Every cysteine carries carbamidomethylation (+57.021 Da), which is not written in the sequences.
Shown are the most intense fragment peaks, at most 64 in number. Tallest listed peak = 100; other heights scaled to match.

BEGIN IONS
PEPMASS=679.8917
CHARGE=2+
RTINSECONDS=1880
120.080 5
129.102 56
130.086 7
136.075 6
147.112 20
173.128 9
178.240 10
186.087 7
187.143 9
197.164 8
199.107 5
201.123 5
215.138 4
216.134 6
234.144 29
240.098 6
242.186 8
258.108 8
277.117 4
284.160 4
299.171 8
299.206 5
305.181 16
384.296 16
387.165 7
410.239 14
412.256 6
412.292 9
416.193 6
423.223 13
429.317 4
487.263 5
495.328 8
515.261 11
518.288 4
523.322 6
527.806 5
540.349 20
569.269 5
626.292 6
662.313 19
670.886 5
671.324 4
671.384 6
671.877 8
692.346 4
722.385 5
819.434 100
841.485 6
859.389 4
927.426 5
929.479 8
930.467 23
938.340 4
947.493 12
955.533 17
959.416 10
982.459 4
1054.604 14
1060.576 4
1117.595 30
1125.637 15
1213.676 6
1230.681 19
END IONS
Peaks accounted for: 147.112: y(1) +K; 234.144: y(2) +S; 305.181: y(3) +A; 518.288: y(5) +NV; 722.385: y(7) +GF; 819.434: y(8) +P; 947.493: y(9) +Q; 1060.576: y(10) +I; 1117.595: y(11) +G; 1230.681: y(12) +L; 242.186: b(2) +KL; 299.206: b(3) +G; 412.292: b(4) +I; 540.349: b(5) +Q; 841.485: b(8) +PGF; 955.533: b(9) +N; 1054.604: b(10) +V; 527.806: b(10)^2; 1125.637: b(11) +A; 129.102: y(1)-H2O; 130.086: y(1)-NH3; 216.134: y(2)-H2O; 929.479: y(9)-H2O; 930.467: y(9)-NH3; 523.322: b(5)-NH3; 384.296: a(4); 670.886: precursor-H2O^2; 671.384: precursor-NH3^2; 299.171: int GIQ; 412.256: int LGIQ; 416.193: int PGFN; 515.261: int PGFNV; 120.080: Imm-F
Potential peptides:
  KLGIQPGFNVASK - 99%
Modified residues: none
Formula: C62H103N17O17
Calculated mass: 1357.7718 Da
Precursor mass error: -2.2 ppm
Protein's organism: Prevotella intermedia
Observed mass: 1357.769 Da

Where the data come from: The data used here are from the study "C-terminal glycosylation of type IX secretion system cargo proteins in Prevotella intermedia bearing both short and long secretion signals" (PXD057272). Source organism: Prevotella intermedia ATCC 25611 = DSM 20706. The sample: strain: ATCC 25611; medium: brain-heart infusion and tryptic soy broth with hemin, vitamin K and cysteine; time: 24 h growth. Digestion of the proteins employed trypsin. MS2 spectra: HCD, acquired on Orbitrap Fusion Lumos.